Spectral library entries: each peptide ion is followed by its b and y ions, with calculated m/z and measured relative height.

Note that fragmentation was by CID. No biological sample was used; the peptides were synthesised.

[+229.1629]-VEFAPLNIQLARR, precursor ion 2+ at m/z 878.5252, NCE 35
(1581.931,999) (b12+)
(1427.812,67) (y12+)
(1425.830,67) (b11+)
(1354.793,67) (b10+)
(1298.769,200) (y11+)
(1241.709,67) (b9+)
(1151.701,111) (y10+)
(1113.651,89) (b8+)
(1080.664,200) (y9+)
(1000.567,111) (b7+)
(886.524,44) (b6+)
(791.469,599) (b12++)
(773.440,22) (b5+)
(756.484,44) (y6+)
(714.410,89) (y12++)
(676.387,466) (b4+)
(649.888,444) (y11++)
(643.400,22) (y5+)
(605.350,311) (b3+)
(576.354,44) (y10++)
(540.835,44) (y9++)
(515.341,22) (y4+)
(458.281,355) (b2+)
(329.239,111) (b1+)

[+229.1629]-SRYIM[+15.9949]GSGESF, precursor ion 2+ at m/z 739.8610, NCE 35
(730.271,200) (y7+)
(657.321,599) (b10++)
(613.805,999) (b9++)
(581.763,999) (y10++)

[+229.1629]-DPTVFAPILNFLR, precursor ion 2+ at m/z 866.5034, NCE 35
(1557.888,50) (b12+)
(1444.804,30) (b11+)
(1387.810,999) (y12+)
(1297.735,30) (b10+)
(1290.757,30) (y11+)
(1189.709,80) (y10+)
(1183.692,50) (b9+)
(1090.641,360) (y9+)
(1070.608,60) (b8+)
(957.524,10) (b7+)
(943.572,200) (y8+)
(872.535,180) (y7+)
(860.472,40) (b6+)
(789.434,300) (b5+)
(694.408,20) (y12++)
(662.398,30) (y5+)
(645.882,10) (y11++)
(642.366,190) (b4+)
(549.314,20) (y4+)
(543.298,80) (b3+)
(442.250,10) (b2+)
(345.197,500) (b1+)

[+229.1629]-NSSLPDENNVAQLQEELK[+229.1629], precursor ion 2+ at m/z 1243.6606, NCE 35
(1997.961,120) (b16+)
(1969.044,80) (y15+)
(1868.919,90) (b15+)
(1855.960,999) (y14+)
(1758.907,60) (y13+)
(1739.876,120) (b14+)
(1643.880,659) (y12+)
(1611.818,190) (b13+)
(1514.838,260) (y11+)
(1498.734,280) (b12+)
(1400.795,140) (y10+)
(1370.675,190) (b11+)
(1299.638,330) (b10+)
(1286.752,140) (y9+)
(1200.569,240) (b9+)
(1187.683,589) (y8+)
(1116.646,240) (y7+)
(1086.526,130) (b8+)
(1072.058,10) (y17++)
(988.588,370) (y6+)
(985.026,20) (y15++)
(972.484,200) (b7+)
(928.484,50) (y14++)
(875.504,240) (y5+)
(843.441,779) (b6+)
(747.445,180) (y4+)
(728.414,20) (b5+)
(631.361,639) (b4+)
(618.402,200) (y3+)
(518.277,370) (b3+)
(489.360,170) (y2+)
(431.245,90) (b2+)
(376.276,130) (y1+)

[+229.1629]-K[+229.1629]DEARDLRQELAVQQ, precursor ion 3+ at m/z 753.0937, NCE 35
(1199.638,54) (y10+)
(1173.663,21) (b6+)
(1084.611,333) (y9+)
(1056.102,129) (b14++)
(992.073,97) (b13++)
(971.527,43) (y8+)
(942.539,183) (b12++)
(907.020,32) (b11++)
(902.535,54) (b4+)
(850.478,118) (b10++)
(835.926,43) (y14++)
(831.498,247) (b3+)
(815.426,21) (y7+)
(785.957,32) (b9++)
(778.413,601) (y13++)
(721.928,172) (b8++)
(713.892,999) (y12++)
(702.455,762) (b2+)
(687.367,54) (y6+)
(678.373,43) (y11++)
(643.877,43) (b7++)
(600.323,21) (y10++)
(587.428,698) (b1+)
(558.325,32) (y5+)
(542.809,21) (y9++)
(529.822,107) (b5++)
(451.771,11) (b4++)
(416.252,21) (b3++)
(374.203,11) (y3+)
(351.731,75) (b2++)
(294.218,11) (b1++)
(275.135,11) (y2+)

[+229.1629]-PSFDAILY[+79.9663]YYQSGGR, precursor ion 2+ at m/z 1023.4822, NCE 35
(1871.845,30) (b14+)
(1719.741,40) (y14+)
(1670.771,60) (b11+)
(1632.709,30) (y13+)
(1542.712,70) (b10+)
(1485.641,100) (y12+)
(1379.649,80) (b9+)
(1370.614,619) (y11+)
(1299.577,110) (y10+)
(1216.585,160) (b8+)
(1186.493,220) (y9+)
(1073.409,150) (y8+)
(973.556,270) (b7+)
(860.472,410) (b6+)
(830.379,889) (y7+)
(747.387,230) (b5+)
(743.324,30) (y12++)
(676.350,999) (b4+)
(667.316,110) (y6+)
(650.292,30) (y10++)
(561.323,90) (b3+)
(504.252,60) (y5+)
(415.693,20) (y7++)
(414.255,90) (b2+)
(376.194,180) (y4+)

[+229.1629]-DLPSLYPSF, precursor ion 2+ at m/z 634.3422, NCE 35
(918.513,999) (b6+)
(810.403,10) (y7+)
(755.450,130) (b5+)
(642.366,10) (b4+)
(513.234,100) (y4+)
(458.281,10) (b2+)
(350.171,609) (y3+)
(253.118,30) (y2+)

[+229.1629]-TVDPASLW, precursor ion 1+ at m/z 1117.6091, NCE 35
(913.519,350) (b7+)
(800.435,210) (b6+)
(713.403,110) (b5+)
(642.366,20) (b4+)
(573.303,30) (y5+)
(545.313,999) (b3+)
(430.286,70) (b2+)
(331.218,20) (b1+)

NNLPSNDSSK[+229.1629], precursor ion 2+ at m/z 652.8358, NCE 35
(1076.578,40) (y8+)
(963.494,999) (y7+)
(866.442,30) (y6+)
(842.364,20) (b8+)
(779.410,20) (y5+)
(665.367,30) (y4+)
(595.814,30) (y9++)
(550.340,60) (y3+)
(538.793,210) (y8++)
(526.262,10) (b5+)
(482.251,260) (y7++)
(463.308,50) (y2+)
(376.276,40) (y1+)
(342.177,340) (b3+)
(229.093,110) (b2+)